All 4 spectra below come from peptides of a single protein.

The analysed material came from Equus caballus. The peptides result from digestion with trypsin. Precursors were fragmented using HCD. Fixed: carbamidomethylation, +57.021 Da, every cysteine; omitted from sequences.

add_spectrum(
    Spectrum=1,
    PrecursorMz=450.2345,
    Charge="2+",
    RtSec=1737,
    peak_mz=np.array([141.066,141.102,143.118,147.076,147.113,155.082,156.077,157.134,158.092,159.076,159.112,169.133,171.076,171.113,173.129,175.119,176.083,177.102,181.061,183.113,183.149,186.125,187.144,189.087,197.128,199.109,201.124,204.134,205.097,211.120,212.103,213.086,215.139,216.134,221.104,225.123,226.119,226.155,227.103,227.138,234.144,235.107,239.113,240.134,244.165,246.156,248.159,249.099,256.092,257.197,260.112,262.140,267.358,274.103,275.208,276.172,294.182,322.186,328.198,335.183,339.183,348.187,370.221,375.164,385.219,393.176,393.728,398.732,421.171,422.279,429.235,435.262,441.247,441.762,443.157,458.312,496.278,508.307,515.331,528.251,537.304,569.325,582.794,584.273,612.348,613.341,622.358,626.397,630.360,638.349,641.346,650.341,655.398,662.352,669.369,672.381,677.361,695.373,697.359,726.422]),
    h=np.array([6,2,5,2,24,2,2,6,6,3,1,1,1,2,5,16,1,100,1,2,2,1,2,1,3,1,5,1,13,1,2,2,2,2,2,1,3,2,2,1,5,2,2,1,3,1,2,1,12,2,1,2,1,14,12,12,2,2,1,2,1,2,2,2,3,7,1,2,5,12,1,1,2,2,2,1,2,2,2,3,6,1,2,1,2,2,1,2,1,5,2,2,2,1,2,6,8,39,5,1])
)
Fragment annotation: 147.113 y1, 275.208 y2, 422.279 y3, 537.304 y4, 638.349 y5, 695.373 y6, 348.187 y6++, 205.097 b2, 257.197 y2-H2O, 677.361 y6-H2O, 339.183 y6-H2O++, 177.102 a2, 141.066 GT-H2O internal, 159.076 GT internal, 256.092 GTD-H2O internal, 274.103 GTD internal, 276.172 FK internal, 421.171 FGTD internal
Plausible peptides:
#1 GFGTDFKK 99%

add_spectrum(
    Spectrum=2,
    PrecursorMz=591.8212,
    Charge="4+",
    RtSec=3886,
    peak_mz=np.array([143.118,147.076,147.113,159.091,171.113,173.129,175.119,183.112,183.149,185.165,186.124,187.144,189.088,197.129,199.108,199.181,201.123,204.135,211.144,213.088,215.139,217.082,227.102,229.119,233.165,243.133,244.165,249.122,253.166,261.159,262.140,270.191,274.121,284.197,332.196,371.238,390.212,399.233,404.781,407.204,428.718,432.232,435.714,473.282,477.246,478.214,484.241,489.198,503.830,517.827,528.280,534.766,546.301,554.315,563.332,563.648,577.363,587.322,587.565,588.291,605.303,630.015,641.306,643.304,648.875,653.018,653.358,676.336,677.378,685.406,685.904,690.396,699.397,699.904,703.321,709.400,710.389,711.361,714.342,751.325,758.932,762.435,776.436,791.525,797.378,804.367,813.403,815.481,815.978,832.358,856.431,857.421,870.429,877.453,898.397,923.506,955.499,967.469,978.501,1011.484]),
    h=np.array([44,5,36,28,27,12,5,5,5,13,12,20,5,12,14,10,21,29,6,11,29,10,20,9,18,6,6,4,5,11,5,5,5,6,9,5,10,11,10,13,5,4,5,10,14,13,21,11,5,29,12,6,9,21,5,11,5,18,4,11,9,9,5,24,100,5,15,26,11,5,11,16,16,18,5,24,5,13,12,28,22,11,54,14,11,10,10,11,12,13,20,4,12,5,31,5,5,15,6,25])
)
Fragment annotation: 147.113 y1, 204.135 y2, 390.212 y3, 477.246 y4, 605.303 y5, 676.336 y6, 813.403 y7, 407.204 y7++, 870.429 y8, 435.714 y8++, 967.469 y9, 484.241 y9++, 534.766 y10++, 270.191 b2, 404.781 b7++, 517.827 b9++, 648.875 b11++, 699.397 b12++, 776.436 b14++, 563.648 b15+++, 587.322 b16+++, 630.015 b17+++, 186.124 y2-H2O, 253.166 b2-NH3, 791.525 b7-NH3, 690.396 b12-H2O++, 587.565 p-NH3++++, 489.198 PEFD internal, 159.091 imm(W), 699.904 b12++ 13C
Plausible peptides:
#1 LRGIRVIPEFDTPGHAQSWGK 99%

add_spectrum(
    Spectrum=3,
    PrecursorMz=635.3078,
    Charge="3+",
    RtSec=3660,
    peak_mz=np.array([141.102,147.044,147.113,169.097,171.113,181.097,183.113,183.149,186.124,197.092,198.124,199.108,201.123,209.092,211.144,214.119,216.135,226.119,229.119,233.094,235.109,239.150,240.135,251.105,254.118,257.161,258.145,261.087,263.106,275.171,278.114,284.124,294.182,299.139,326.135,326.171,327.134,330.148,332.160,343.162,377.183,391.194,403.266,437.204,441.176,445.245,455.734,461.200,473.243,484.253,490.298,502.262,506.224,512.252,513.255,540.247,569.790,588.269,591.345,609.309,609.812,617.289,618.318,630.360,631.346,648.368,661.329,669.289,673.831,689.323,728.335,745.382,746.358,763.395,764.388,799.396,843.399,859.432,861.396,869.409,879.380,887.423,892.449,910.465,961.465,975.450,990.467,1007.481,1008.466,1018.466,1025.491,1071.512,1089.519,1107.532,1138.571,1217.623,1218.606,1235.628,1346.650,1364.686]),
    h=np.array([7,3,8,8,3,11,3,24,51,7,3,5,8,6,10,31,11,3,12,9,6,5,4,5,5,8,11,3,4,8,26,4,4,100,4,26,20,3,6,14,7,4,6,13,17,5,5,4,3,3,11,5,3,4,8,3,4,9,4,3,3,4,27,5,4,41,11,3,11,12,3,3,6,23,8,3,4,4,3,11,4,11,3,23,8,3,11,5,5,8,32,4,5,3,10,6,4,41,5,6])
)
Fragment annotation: 147.113 y1, 275.171 y2, 403.266 y3, 490.298 y4, 591.345 y5, 648.368 y6, 763.395 y7, 910.465 y8, 455.734 y8++, 1025.491 y9, 513.255 y9++, 1138.571 y10, 569.790 y10++, 1235.628 y11, 618.318 y11++, 327.134 b2, 441.176 b3, 540.247 b4, 669.289 b5, 257.161 y2-H2O, 258.145 y2-NH3, 630.360 y6-H2O, 631.346 y6-NH3, 745.382 y7-H2O, 892.449 y8-H2O, 1007.481 y9-H2O, 1008.466 y9-NH3, 1217.623 y11-H2O, 1218.606 y11-NH3, 609.309 y11-H2O++, 1346.650 y12-H2O, 673.831 y12-H2O++, 299.139 a2, 512.252 a4, 183.149 PL-CO internal, 186.124 NV-CO internal, 198.124 SK-H2O internal, 201.123 VE-CO internal, 211.144 PL internal, 214.119 NV internal, 216.135 SK internal, 229.119 VE internal, 278.114 YN internal, 326.171 VEP internal, 343.162 NVE internal, 377.183 YNV internal, 473.243 PLDF internal, 506.224 YNVE internal, 588.269 PLDFD internal, 609.812 y11-H2O++ 13C
Plausible peptides:
#1 YYNVEPLDFDGTSKQK 99%

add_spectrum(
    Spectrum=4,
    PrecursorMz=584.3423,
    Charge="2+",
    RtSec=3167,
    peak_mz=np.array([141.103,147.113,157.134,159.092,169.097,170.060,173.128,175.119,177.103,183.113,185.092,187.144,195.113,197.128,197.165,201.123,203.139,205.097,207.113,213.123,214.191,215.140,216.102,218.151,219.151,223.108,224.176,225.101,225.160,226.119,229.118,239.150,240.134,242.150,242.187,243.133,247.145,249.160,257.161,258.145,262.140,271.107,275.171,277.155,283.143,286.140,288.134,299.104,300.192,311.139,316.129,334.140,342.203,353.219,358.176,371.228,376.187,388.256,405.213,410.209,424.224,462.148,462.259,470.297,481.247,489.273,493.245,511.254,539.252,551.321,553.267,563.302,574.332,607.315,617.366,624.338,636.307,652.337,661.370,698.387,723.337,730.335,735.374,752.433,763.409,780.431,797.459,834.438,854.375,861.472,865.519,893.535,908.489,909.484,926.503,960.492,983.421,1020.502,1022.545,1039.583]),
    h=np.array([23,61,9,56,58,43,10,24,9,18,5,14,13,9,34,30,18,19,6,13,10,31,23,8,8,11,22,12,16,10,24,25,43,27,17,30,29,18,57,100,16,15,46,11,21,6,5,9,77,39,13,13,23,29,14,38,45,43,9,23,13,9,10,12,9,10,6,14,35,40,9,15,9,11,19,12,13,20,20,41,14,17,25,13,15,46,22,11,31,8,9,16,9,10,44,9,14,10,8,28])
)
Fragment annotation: 147.113 y1, 275.171 y2, 388.256 y3, 551.321 y4, 698.387 y5, 797.459 y6, 926.503 y7, 1039.583 y8, 242.187 b2, 371.228 b3, 470.297 b4, 617.366 b5, 780.431 b6, 257.161 y2-H2O, 258.145 y2-NH3, 908.489 y7-H2O, 909.484 y7-NH3, 1022.545 y8-NH3, 224.176 b2-H2O, 225.160 b2-NH3, 353.219 b3-H2O, 763.409 b6-NH3, 214.191 a2, 752.433 a6, 342.203 LEV internal, 358.176 EVF-H2O internal, 376.187 EVF internal, 405.213 YIQ internal, 410.209 VFY internal, 424.224 FYI internal, 489.273 LEVF internal, 539.252 EVFY internal
Plausible peptides:
#1 KLEVFYIQK 99%
Probable second peptide in the scan: WEMCTSIDK (2+), giving 262.140 y2, 316.129 b2, 462.259 y4, 563.302 y5, 723.337 y6, 854.375 y7, 983.421 y8

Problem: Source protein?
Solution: Beta-hexosaminidase (HEXB, F6VE62).

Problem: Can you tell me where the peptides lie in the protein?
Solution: LRGIRVIPEFDTPGHAQSWGK (261-281), GFGTDFKK (356-363), KLEVFYIQK (363-371), YYNVEPLDFDGTSKQK (444-459).

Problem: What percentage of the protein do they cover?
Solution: Coverage 10% (53/538 residues).